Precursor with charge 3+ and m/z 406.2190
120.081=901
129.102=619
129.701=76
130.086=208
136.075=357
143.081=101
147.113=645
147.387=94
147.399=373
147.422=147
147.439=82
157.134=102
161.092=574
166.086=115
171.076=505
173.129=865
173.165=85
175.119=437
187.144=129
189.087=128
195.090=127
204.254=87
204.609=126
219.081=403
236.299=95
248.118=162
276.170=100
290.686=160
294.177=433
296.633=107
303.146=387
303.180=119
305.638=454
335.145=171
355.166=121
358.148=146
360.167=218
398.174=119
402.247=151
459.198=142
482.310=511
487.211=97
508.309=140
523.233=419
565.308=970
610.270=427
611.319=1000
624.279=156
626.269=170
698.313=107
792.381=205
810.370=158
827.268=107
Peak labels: 147.113 y1 +K | 294.177 y2 +F | 508.309 y4 +TL | 204.609 b3^2+ +RHN | 610.270 b5 +SD | 305.638 b5^2+ | 355.166 b6^2+ +V | 810.370 b7 +T | 129.102 y1-H2O | 130.086 y1-NH3 | 276.170 y2-H2O | 296.633 b5-H2O^2+ | 792.381 b7-H2O | 120.081 imm F
Proposed sequence: RHNSDVTLFK (99%)
Modified residues: none | Molecular formula: C53H85N17O16 | Bonds covered: 6 of 9 | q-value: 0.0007 | Protein match: Uncharacterized protein LOC113504100 isoform X1 (LOC113504100, A0A7E5WPC8) | Protein positions: 1310-1319 | Organism: Trichoplusia ni

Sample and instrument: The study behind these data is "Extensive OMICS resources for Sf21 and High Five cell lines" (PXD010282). The study covers Spodoptera frugiperda and Trichoplusia ni. Sample details: strain: High Five; material: cells; extract: tryptic peptides, high pH reversed-phase prefractionated; method: MaxQuant Andromeda peak list, HCD FTMS. Enzyme used for proteolysis: trypsin. Fragment m/z values are singly charged equivalents where a charge could be assigned, and as recorded otherwise.